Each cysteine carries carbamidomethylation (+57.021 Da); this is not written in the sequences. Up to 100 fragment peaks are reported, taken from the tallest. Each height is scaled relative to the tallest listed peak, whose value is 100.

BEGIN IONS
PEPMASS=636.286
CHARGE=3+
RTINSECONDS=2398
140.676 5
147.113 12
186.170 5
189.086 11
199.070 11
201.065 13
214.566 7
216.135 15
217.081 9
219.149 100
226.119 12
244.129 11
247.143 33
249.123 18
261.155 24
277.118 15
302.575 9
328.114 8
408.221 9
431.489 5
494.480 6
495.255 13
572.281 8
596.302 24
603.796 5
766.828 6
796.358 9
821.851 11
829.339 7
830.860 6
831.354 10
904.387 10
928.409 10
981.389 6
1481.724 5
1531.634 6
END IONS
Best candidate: VFESEGDSKNW[Dioxidation]TSFNK
Confidence in the match: 90%
Modified residues: dioxidation on W11
Cleavages seen: 9 of 15
Explained peaks: {"y1": 147.113, "int. TS": 189.086, "int. ES-H2O": 199.070, "int. SK": 216.135, "int. ES": 217.081, "a2": 219.149, "y2-NH3": 244.129, "b2": 247.143, "int. FE-CO": 249.123, "y2": 261.155, "int. FE": 277.118, "y3": 408.221, "y4": 495.255, "y9^2": 572.281, "y5": 596.302, "y6-H2O": 796.358, "y14-H2O^2": 821.851, "y14^2": 830.860, "y15^2": 904.387, "y7": 928.409}

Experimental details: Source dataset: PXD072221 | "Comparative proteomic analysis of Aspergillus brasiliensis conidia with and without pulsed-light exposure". The sample was taken from Aspergillus brasiliensis CBS 101740. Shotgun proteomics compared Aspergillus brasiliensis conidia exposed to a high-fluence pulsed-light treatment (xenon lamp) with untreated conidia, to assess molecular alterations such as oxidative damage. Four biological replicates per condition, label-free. Experimental condition: strain: CBS 101740; material: conidia; treatment: untreated control; dose: 0 J/cm2. The peptides result from digestion with trypsin. The instrument in this experiment was Q Exactive HF.